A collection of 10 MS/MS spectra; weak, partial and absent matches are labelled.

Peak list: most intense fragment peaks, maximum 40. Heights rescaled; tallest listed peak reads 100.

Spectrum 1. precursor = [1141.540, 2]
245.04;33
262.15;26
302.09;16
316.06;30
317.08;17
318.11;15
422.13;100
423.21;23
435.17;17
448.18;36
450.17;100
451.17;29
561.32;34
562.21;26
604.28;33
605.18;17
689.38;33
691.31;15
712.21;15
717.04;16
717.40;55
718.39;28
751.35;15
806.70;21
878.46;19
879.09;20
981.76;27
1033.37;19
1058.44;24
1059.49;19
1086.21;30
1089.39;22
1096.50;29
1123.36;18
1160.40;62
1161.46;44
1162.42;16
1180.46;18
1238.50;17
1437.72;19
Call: not identified

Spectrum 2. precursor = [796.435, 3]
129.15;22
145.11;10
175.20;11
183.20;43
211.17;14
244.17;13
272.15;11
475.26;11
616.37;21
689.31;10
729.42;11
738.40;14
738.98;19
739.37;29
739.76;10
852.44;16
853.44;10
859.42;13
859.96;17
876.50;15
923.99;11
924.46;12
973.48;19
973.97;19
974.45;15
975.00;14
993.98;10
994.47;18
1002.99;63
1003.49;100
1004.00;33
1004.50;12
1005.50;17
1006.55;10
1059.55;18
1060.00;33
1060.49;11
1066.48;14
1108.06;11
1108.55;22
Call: unidentified

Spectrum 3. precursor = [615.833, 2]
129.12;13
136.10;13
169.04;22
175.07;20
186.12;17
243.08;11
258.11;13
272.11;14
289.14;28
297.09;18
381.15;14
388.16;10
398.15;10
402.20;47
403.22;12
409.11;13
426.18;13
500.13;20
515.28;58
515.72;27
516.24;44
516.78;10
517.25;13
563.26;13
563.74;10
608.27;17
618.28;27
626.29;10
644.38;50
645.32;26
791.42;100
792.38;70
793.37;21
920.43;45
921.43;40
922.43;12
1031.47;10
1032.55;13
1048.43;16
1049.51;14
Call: no peptide assigned

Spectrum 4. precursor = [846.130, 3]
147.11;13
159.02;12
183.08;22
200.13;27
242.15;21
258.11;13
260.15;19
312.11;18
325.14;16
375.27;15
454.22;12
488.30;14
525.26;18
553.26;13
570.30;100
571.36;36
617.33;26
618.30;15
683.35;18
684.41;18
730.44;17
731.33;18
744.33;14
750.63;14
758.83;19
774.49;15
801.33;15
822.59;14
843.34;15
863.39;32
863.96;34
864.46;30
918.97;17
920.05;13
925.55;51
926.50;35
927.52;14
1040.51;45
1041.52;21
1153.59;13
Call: LSDKTAVGRIIDNDDPLPQISIR [0.40]; another sequence or form [0.60]
Ion assignments:
b2-H2O: 183.08
y3: 375.27
y4: 488.30
y10: 1153.59

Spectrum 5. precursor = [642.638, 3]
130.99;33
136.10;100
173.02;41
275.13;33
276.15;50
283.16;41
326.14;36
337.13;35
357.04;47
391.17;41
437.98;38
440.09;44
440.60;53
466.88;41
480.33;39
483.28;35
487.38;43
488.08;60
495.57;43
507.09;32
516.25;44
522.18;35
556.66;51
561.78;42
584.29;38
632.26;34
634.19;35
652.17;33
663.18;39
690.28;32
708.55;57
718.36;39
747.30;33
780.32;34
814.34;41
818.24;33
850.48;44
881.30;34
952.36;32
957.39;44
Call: no peptide assigned

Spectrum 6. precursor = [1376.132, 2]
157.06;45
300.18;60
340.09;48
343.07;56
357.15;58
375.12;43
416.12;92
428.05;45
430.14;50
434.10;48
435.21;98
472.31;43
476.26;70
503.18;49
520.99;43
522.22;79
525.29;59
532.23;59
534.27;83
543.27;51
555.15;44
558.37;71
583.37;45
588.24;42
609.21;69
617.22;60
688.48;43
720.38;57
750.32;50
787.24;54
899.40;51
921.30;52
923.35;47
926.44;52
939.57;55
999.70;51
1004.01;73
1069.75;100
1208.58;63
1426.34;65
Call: GFVNAMVNSDEYIELFGDDTVPYR [0.60]; another sequence or form [0.40]
Ion assignments:
y1-H2O: 157.06
y3: 435.21
y4: 534.27
y6: 750.32

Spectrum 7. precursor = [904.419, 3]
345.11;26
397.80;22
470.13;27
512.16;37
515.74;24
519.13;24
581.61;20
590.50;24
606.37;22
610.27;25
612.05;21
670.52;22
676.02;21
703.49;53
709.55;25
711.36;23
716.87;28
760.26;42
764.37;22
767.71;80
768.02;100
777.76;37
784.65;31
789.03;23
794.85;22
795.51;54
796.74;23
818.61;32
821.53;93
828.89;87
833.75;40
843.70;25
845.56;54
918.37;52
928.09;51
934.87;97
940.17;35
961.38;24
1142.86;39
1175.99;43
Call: unknown

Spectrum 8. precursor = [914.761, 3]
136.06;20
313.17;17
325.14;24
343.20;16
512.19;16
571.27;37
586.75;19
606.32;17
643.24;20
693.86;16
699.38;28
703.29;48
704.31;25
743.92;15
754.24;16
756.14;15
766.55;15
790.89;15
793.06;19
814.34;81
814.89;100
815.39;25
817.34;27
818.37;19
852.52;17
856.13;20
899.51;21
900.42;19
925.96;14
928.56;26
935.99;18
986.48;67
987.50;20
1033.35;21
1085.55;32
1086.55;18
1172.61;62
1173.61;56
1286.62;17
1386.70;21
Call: AEYQTAIAQIQYNNTSENPNTTDR [0.60]; another sequence or form [0.40]
Ion assignments:
imm(Y): 136.06
y5: 606.32
y6: 703.29
y6 13C: 704.31
y7: 817.34
y9: 1033.35

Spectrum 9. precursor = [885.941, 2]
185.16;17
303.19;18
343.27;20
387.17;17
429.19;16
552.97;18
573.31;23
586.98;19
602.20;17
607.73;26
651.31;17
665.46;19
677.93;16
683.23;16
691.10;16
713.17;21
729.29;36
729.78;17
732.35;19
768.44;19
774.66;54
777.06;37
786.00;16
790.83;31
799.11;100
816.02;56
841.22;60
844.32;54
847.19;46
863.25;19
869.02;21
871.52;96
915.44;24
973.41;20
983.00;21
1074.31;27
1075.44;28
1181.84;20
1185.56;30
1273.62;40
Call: not identified

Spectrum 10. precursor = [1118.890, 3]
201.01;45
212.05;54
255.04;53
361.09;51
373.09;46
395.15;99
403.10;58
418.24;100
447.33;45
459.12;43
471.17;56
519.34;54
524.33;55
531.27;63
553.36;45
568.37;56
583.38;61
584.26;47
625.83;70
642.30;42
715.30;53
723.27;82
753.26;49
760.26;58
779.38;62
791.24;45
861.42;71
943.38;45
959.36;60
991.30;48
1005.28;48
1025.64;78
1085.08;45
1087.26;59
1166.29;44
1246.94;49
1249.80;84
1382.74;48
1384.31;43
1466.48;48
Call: not identified

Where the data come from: Organism of origin: Trichodesmium erythraeum IMS101. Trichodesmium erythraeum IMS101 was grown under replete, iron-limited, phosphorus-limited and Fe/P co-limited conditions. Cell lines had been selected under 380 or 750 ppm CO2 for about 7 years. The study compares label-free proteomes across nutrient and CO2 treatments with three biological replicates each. Recorded for this sample: strain: IMS101. Protein cleavage by trypsin. MS used: Orbitrap Fusion. Fragment m/z values are accurate only to about 0.5.